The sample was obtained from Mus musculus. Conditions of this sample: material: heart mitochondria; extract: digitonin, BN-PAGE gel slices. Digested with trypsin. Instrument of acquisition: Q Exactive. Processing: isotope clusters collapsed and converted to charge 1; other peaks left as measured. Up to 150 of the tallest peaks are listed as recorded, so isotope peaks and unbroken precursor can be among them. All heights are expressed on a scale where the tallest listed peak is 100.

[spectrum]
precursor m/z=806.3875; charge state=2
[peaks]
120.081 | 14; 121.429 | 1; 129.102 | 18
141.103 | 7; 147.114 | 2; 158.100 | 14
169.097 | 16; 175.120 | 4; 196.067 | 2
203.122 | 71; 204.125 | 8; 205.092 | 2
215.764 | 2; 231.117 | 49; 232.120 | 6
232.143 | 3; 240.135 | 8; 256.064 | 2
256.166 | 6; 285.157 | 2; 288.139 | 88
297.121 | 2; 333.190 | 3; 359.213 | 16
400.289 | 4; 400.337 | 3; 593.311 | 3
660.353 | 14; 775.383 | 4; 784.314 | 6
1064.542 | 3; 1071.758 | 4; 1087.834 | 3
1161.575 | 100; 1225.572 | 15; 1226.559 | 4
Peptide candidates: {"MVGVPAAFDMM[Oxidation]LTGR": "very likely, 90%", "MVGVPAAFDM[Oxidation]MLTGR": "long shot, 10%"}
The peaks do not settle the modification site.
Elemental formula: C69H114N18O20S3; Share of listed intensity explained: 82%; Cleavages seen: 7 of 14; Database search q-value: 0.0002; Protein's organism: Mus musculus; Neutral mass: 1610.760 Da; Order not fixed by the main ion series: M1-V2, P5-M10, M11-L12
Fragment matches (first sequence):
| m/z | ion |
|---|---|
| 1161.575 | y11-CH4SO |
| 288.139 | b3 |
| 203.122 | a2 |
| 231.117 | b2 |
| 169.097 | internal PA |
| 1225.572 | y11 |
| 660.353 | y6-CH4SO |
| 120.081 | F immonium |
| 204.125 | a2 13C |
| 240.135 | internal PAA |
| 141.103 | internal PA-CO |
| 232.120 | b2 13C |
| 256.166 | internal VGV |
| 775.383 | y7-CH4SO |
| 175.120 | y1 |
| 593.311 | y5 |
| 232.143 | y2 |
| 333.190 | y3 |